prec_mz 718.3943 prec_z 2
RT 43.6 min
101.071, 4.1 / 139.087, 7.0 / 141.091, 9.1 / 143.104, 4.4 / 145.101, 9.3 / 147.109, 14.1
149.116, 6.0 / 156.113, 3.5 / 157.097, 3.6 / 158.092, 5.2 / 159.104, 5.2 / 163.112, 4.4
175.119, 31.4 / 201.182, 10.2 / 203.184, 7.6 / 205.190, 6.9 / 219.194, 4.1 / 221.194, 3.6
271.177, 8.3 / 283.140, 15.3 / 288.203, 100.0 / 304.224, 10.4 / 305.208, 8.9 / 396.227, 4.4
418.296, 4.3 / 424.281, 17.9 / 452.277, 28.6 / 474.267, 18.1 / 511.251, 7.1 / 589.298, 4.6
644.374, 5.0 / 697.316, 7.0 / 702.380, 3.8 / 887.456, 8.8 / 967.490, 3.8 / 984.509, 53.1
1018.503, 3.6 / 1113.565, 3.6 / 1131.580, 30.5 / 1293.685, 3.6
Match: [iTRAQ8plex]-LQMDNELLR, 0.75; alternatively [iTRAQ8plex]-LENMENLLR, 0.20
Fragment annotation (first sequence):
m/z 101.071: Imm-Q
m/z 158.092: y1-NH3
m/z 175.119: y1
m/z 271.177: y2-NH3
m/z 288.203: y2
m/z 418.296: b1
m/z 644.374: y5
m/z 1018.503: y8
m/z 1131.580: b7-NH3

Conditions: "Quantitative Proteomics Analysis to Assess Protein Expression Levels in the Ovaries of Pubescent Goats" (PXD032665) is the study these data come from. The sample comes from Capra hircus. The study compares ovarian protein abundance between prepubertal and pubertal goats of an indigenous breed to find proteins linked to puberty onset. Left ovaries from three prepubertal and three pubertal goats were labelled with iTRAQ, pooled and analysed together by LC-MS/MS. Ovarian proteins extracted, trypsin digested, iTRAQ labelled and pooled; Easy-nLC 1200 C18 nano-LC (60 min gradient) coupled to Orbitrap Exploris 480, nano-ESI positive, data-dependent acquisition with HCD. Sample details: strain: Anhui white goat; material: ovary; itraq mix: prepubertal and pubertal ovaries. Protein cleavage by trypsin.